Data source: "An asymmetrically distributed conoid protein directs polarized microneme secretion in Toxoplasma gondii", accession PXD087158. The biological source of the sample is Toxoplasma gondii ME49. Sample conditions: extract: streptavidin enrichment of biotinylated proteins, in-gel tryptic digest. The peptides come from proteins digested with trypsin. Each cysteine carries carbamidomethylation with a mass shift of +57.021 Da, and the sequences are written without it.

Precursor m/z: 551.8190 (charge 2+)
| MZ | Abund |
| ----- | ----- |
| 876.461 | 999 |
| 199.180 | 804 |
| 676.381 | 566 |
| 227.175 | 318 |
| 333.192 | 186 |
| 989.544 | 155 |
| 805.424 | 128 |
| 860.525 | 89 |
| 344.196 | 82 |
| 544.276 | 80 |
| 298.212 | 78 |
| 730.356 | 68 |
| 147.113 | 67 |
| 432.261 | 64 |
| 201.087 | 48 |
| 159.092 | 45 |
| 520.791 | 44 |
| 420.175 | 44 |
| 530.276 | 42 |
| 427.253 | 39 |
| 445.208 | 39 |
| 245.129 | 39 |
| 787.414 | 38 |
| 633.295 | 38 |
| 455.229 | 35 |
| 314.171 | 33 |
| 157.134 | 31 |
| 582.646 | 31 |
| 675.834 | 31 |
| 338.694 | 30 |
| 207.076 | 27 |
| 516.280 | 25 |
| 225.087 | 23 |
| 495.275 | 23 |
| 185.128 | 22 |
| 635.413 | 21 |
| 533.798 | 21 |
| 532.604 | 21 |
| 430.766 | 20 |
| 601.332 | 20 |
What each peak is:
147.113  y1
333.192  y2
432.261  y3
676.381  y5
338.694  y5^2
805.424  y6
876.461  y7
989.544  y8
495.275  y8^2
227.175  b2
298.212  b3
427.253  b4
787.414  y6-18
199.180  a2
157.134  int. LA-28
185.128  int. LA
201.087  int. AE
245.129  int. PF
314.171  int. LAE
344.196  int. PFV
445.208  int. AEPF
530.276  int. PFVW
159.092  imm W
Top candidate: LLAEPFVWK
Probability: 99%
Formula: C56H83N11O12 | Calculated mass: 1101.6223 Da | Precursor error: +1.1 ppm | Intensity explained: 86% | Backbone bonds with an ion: 7 of 8 | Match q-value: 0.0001 | From protein: Splicing factor Cactin (TGME49_244380, S8GPP8) | Order not fixed by the main ion series: P5-F6